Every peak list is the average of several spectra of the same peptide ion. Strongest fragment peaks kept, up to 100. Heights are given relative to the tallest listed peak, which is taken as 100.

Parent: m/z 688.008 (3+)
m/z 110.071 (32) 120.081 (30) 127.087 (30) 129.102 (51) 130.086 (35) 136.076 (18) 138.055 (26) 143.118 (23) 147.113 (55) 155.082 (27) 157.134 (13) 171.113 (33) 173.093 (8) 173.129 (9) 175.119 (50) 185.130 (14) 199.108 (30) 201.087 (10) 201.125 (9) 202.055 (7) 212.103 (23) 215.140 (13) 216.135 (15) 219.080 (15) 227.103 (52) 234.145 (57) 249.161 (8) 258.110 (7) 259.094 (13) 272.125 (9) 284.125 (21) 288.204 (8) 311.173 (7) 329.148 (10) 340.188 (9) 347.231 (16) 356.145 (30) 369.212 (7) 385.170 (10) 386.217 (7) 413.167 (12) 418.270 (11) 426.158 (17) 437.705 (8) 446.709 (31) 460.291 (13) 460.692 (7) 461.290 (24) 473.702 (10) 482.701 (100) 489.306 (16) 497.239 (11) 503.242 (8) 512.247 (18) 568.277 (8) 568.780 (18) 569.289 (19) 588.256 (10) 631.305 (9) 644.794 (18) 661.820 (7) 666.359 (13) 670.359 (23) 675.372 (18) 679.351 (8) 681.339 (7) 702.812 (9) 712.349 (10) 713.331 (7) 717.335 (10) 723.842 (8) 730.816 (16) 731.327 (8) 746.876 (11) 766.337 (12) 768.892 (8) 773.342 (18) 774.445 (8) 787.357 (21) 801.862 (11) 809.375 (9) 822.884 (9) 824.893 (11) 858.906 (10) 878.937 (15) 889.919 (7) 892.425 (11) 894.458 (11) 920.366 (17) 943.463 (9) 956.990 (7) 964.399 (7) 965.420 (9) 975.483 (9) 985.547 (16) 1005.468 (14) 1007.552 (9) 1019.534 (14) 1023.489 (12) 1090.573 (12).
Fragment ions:
y1	147.113
y2	234.145
y3	347.231
y4	418.270
y5	489.306
y7	675.372
y8	774.445
y10	985.547
y13^2	661.820
y14^2	712.349
y15^2	768.892
y18^3	631.305
b2	171.113
b9	964.399
y1-H2O	129.102
y1-NH3	130.086
y2-H2O	216.135
y4-NH3^2	201.125
y16-NH3^2	824.893
a2	143.118
internal-GEA	258.110
internal-EAA	272.125
internal-GPE	284.125
internal-PNV	311.173
internal-GEAA	329.148
internal-PEE	356.145
internal-GPEE	413.167
internal-PNVGE	497.239
internal-PNVGEA	568.277
Hits: {"LGPEEITADIPNVGEAALSK, carrying a potassium ion in place of a proton (+37.956 Da) at an undetermined site": "almost certain, 99%"}
Protein match: DNA-directed RNA polymerase subunit beta (rpoB, P0A8V2); Position in protein: 845-864; Protein's organism: Escherichia coli

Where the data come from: The origin of the sample is Escherichia coli. The fragments were produced by HCD.